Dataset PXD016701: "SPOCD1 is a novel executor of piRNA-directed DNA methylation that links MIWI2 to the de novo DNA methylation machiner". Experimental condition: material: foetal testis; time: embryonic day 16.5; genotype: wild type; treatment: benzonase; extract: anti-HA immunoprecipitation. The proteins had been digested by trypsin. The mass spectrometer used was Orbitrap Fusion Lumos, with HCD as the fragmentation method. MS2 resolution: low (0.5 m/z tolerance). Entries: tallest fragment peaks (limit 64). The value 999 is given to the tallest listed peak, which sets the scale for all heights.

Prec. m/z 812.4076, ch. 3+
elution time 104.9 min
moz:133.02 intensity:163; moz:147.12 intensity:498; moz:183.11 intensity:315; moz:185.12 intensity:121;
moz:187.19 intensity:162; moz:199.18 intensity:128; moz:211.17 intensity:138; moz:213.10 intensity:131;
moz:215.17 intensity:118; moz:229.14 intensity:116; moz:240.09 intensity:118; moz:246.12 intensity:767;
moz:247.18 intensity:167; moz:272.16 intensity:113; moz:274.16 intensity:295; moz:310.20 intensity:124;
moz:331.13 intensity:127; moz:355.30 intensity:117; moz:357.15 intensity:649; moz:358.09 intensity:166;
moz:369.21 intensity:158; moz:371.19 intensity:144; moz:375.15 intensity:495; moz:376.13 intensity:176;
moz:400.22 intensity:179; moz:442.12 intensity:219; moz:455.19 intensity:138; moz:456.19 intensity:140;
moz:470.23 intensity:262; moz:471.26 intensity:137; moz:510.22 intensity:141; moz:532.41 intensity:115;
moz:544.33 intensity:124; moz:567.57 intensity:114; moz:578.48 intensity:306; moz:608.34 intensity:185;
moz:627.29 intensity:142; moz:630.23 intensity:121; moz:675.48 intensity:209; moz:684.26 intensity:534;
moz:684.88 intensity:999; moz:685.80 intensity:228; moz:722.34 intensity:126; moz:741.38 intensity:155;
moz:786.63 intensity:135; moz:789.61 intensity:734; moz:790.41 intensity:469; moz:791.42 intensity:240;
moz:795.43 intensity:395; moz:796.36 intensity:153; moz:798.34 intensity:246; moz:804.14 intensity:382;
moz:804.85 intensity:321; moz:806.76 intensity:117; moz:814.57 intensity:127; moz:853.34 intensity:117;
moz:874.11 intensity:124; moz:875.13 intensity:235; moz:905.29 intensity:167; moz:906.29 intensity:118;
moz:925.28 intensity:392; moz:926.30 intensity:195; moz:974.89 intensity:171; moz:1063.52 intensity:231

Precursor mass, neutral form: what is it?
(m/z − 1.00728) × 3 = 2434.201 Da.

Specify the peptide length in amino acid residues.
Residue count: 21.

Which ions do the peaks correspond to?
272.16	y2 +RP
400.22	y3 +Q
630.23	y5 +TE
905.29	y7 +DC(+57.02)
578.48	y9^2 +HL
684.26	y11^2 +PD
789.61	y13^2 +PI
925.28	y16^2 +TGL
974.89	y17^2 +V
274.16	b2 +C(+57.02)L
375.15	b3 +T
357.15	b3-H2O
470.23	b4-H2O
814.57	b15-H2O^2
133.02	a1
246.12	a2
806.76	precursor-H2O^3
358.09	b3-H2O iso1
376.13	b3 iso1
906.29	y7 iso1

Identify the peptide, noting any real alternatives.
- C(+57.02)LTIVTGLPIPDHLDC(+57.02)TEQRP - 99%

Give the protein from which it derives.
E3 ubiquitin-protein ligase Midline-1 (Mid1, O70583), residues 660 to 680.

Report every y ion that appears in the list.
y2, y3, y5, y7, y9, y11, y13, y16 and y17.

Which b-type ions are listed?
b2 and b3.